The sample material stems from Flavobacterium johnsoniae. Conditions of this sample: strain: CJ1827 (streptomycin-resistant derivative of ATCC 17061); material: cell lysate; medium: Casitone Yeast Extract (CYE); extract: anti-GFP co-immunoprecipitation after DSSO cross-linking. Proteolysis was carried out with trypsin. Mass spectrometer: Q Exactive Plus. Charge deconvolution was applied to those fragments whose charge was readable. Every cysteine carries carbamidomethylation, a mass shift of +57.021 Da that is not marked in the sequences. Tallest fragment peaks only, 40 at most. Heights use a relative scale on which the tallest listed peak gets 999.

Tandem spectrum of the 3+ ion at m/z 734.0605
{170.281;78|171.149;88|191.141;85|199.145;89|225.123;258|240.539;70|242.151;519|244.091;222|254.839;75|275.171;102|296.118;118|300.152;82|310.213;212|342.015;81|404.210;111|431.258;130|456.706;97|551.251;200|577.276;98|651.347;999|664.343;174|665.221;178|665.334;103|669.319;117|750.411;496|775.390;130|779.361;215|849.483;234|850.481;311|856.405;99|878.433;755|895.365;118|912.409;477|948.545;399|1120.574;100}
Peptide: LQPESQNLNEVVVVGYGVQK, highly likely
Modifications: none
Formula: C97H158N26O32
Theoretical neutral mass: 2199.1535 Da
Mass error: +2.8 ppm
Cleavages seen: 7 of 19
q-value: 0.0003
Protein match: TonB-linked outer membrane protein, SusC/RagA family (SAMN05444388_101374, A0A1M5GE35)
Residues the ladder does not order: L1-Q2, P3-V11, G15-Y16, G17-V18, Q19-K20
Explained peaks:
mz,ion
275.171,y2
431.258,y4
651.347,y6
750.411,y7
849.483,y8
948.545,y9
242.151,b2
225.123,b2-NH3
665.334,b6-H2O
779.361,b7-H2O
171.149,internal-VV-CO
199.145,internal-VV
244.091,internal-NE
669.319,internal-PESQNL